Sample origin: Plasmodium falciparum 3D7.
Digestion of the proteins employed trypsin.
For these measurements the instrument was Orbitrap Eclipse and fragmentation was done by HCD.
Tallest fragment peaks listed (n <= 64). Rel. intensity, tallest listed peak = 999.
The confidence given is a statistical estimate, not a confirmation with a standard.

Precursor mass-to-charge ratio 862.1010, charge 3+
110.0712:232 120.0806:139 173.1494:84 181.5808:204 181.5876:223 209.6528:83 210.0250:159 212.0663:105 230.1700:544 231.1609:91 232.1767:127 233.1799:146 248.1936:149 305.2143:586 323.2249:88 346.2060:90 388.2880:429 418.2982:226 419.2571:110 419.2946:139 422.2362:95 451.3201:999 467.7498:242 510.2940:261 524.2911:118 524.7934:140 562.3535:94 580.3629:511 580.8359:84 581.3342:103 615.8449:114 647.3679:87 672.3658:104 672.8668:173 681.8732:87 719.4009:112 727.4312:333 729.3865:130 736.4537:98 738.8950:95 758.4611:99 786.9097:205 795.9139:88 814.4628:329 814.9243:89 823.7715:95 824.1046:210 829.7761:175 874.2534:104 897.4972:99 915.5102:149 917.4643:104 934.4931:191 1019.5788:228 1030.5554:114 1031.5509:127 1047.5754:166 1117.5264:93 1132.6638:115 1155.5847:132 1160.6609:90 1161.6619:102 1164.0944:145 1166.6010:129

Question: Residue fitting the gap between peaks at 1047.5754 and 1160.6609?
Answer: Spacing 113.0855 -> leucine or isoleucine (L/I), residue mass 113.0841.

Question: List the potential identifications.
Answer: [TMTpro]-REETNLLS[Phospho]NNNTSFEK[TMTpro] [0.99]

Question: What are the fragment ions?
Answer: 451.3201 [y1] | 305.2143 [cleaved tag] | 580.3629 [y2] | 727.4312 [y3] | 814.4628 [y4] | 467.7498 [b5++] | 1019.5788 [a6] | 934.4931 [b5] | 1047.5754 [b6] | 915.5102 [y5] | 524.7934 [b6++ M+1] | 120.0806 [Imm-F] | 729.3865 [b10-H3PO4++] | 1031.5509 [b6-NH3 M+1] | 524.2911 [b6++] | 1132.6638 [a7] | 1030.5554 [b6-NH3] | 719.4009 [b3] | 672.3658 [b9-H3PO4++] | 917.4643 [b5-NH3] | 581.3342 [b7++ M+1] | 1161.6619 [b7 M+1] | 897.4972 [y5-H2O] | 562.3535 [y2-H2O] | 231.1609 [b1++] | 1160.6609 [b7] | 580.8359 [b7++]

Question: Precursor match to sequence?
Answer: That is an error of -0.6 ppm, since the calculated m/z is 862.1015.

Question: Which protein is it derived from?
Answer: Tetratricopeptide repeat protein, putative (PF3D7_1310800, Q8IEK8), residues 657 to 672.

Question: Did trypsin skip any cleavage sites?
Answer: 1, C-terminal to R1.

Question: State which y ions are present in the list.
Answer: y1, y2, y3, y4 and y5.